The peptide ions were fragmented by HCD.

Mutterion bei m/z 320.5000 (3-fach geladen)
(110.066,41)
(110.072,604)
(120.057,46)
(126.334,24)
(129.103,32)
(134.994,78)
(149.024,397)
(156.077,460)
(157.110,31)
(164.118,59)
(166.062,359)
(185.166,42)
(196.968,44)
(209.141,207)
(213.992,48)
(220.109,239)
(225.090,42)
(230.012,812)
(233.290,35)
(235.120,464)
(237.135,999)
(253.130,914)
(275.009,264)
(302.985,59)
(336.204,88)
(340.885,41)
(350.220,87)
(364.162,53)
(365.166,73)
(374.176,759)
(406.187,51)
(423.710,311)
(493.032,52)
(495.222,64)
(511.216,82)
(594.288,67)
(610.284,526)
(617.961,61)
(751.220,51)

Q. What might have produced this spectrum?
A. LVHVEEPH - probable

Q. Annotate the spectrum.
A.
* 110.072 = imm H
* 156.077 = y1
* 185.166 = a2
* 209.141 = internal VH-CO
* 235.120 = y2-H2O
* 237.135 = internal VH
* 253.130 = y2
* 336.204 = internal VHV
* 350.220 = b3
* 364.162 = y3-H2O
* 374.176 = y6++
* 423.710 = y7++
* 495.222 = internal HVEE
* 511.216 = y4
* 610.284 = y5